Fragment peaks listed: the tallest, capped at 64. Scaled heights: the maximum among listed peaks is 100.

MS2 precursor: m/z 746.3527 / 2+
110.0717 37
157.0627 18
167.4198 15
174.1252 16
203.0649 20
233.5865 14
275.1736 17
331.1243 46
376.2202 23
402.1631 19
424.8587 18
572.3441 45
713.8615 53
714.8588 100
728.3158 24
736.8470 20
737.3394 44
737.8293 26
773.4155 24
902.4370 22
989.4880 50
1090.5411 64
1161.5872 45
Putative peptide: SDQATSESNPVTQK
Estimated probability: 0.99
Modifications: none
Elemental formula: C59H98N18O27
Error: +4.0 ppm
Matched intensity: 56%
Protein match: Zinc finger ZZ-type and EF-hand domain containing 1 (Zzef1, D3ZG78)
Protein positions: 2557-2570
Observed mass: 1490.691 Da
Order taken from the database: S1-D2, S6-E7, S8-N9, P10-V11, Q13-K14
Assigned peaks: 203.0649 b2 | 275.1736 y2 | 331.1243 b3 | 376.2202 y3 | 402.1631 b4 | 572.3441 y5 | 737.3394 parent-H2O++ | 737.8293 parent-NH3++ | 773.4155 y7 | 989.4880 y9 | 1090.5411 y10 | 1161.5872 y11

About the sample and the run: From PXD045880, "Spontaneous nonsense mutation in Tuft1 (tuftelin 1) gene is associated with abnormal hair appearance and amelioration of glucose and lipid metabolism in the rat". Sample origin: Rattus norvegicus. Recorded for this sample: strain: BXH6 recombinant inbred; material: liver; genotype: wild type. The proteins underwent trypsin digestion. The mass spectrometer used was Orbitrap Exploris 480, with HCD as the fragmentation method.